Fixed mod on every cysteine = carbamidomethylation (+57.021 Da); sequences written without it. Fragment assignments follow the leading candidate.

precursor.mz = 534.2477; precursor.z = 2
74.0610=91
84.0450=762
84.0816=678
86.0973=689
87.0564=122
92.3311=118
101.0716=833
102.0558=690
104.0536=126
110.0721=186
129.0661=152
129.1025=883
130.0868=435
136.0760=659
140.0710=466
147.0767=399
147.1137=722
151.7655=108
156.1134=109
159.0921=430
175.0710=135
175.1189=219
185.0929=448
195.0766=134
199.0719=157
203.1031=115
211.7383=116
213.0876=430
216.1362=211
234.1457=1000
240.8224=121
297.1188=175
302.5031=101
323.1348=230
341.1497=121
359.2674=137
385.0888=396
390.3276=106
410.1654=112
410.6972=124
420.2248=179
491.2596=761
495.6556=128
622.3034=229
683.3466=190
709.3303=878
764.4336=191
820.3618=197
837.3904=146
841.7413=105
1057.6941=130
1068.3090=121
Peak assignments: y1 +K (147.1137), y2 +S (234.1457), y3 +W (420.2248), y4 +A (491.2596), y5 +M (622.3034), y6 +S (709.3303), y7 +Q (837.3904), y1-H2O (129.1025), y1-NH3 (130.0868), y2-H2O (216.1362), y7-NH3 (820.3618), b2-H2O (213.0876), b3-H2O (341.1497), a1 (102.0558), a2 (203.1031), Imm-T (74.0610), Imm-E-H2O (84.0450), Imm-K-NH3 (84.0816), Imm-Q (101.0716), Imm-M (104.0536), Imm-W (159.0921)
Interpretation: ETQSMAWSK (99%)
Mods: none
Formula: C45H70N12O16S
Calculated monoisotopic mass: 1066.4753 Da
Cleavages seen: 7 of 8
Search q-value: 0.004
Protein match: Mitochondrial import inner membrane translocase subunit Tim23 (Timm23, Q9WTQ8)

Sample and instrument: In terms of species, the sample is from Mus musculus. Ten commonly used mouse syngeneic tumor models were characterised by proteomics, alongside genomics and transcriptomics, to compare them with human tumors for immuno-oncology model selection. Cells grown in vitro and tumors grown in immunocompetent strain-matched mice were split into membrane-enriched and soluble fractions. These runs are membrane fractions, one per model. The sample: strain: RENCA; tumor type: renal cancer; extract: membrane-enriched fraction. Protein digestion was performed with trypsin. Acquired on Q Exactive with HCD.